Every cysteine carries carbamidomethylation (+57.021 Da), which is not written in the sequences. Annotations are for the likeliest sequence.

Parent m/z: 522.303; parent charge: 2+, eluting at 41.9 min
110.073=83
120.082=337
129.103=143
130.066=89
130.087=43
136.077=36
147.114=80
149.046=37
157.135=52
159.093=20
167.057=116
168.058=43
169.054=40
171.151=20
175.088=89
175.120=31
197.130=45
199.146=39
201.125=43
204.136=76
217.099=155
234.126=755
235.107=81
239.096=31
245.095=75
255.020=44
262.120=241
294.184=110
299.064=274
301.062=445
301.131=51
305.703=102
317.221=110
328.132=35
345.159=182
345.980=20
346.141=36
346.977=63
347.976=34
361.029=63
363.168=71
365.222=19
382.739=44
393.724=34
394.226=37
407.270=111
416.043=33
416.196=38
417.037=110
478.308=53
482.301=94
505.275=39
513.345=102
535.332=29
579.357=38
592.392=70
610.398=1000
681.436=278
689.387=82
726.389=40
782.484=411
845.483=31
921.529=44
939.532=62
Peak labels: 120.082 = Imm-F, 129.103 = y1-H2O, 130.087 = y1-NH3, 147.114 = y1, 197.130 = int PV, 204.136 = y2, 234.126 = a2, 245.095 = b2-NH3, 262.120 = b2, 294.184 = int PPV, 305.703 = y6++, 317.221 = y3, 345.159 = b3-H2O, 346.141 = b3-NH3, 363.168 = b3, 365.222 = int APPV, 382.739 = y8-H2O++, 407.270 = int PPVL, 416.196 = b4-H2O, 513.345 = y5, 610.398 = y6, 681.436 = y7, 782.484 = y8
Proposed peptide: NFTAPPVLGK
P(correct): 0.99
Alternatives: none
Monoisotopic mass: 1042.5811 Da
Intensity explained: 61%
Bond coverage: 7 of 9
Observed mass: 1042.591 Da
Residues the ladder does not order: N1-F2, P6-V7

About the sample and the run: Origin (species): Homo sapiens. For these spectra the fragmentation method was HCD.